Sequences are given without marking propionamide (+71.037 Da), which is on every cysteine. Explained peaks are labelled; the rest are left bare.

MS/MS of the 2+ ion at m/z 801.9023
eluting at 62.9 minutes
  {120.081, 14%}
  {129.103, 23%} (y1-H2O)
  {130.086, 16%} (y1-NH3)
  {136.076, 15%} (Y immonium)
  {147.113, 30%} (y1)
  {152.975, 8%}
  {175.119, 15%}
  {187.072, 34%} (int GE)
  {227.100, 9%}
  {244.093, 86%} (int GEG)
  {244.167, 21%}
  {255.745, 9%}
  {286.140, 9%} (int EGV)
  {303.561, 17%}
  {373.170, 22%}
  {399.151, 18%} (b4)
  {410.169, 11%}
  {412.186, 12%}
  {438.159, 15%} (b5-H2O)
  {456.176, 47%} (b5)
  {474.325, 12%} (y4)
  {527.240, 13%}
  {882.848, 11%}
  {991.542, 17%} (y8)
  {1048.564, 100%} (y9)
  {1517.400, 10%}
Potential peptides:
1. [Gln->pyro-Glu]-QTGEGVGPQEYTLIK, probability 0.90
PTMs: cyclisation to pyroglutamate on the N-terminus
Calculated monoisotopic mass: 1601.7937 Da
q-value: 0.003
Protein match: Leucine--tRNA ligase, cytoplasmic (LARS1, A0A3S5ZPT9)
Position in protein: 254-268
Precursor neutral mass: 1601.790 Da
Order not fixed by the main ion series: Q1-E4, P8-Y11, T12-I14

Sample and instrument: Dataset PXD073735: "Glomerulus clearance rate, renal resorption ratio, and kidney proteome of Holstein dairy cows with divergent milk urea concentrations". Organism of origin: Bos taurus. Sample details: strain: German Holstein; material: kidney cortex and medulla; medium: total mixed ration, 15% crude protein. The proteins underwent trypsin digestion. Measurements were performed with Q Exactive HF as the instrument.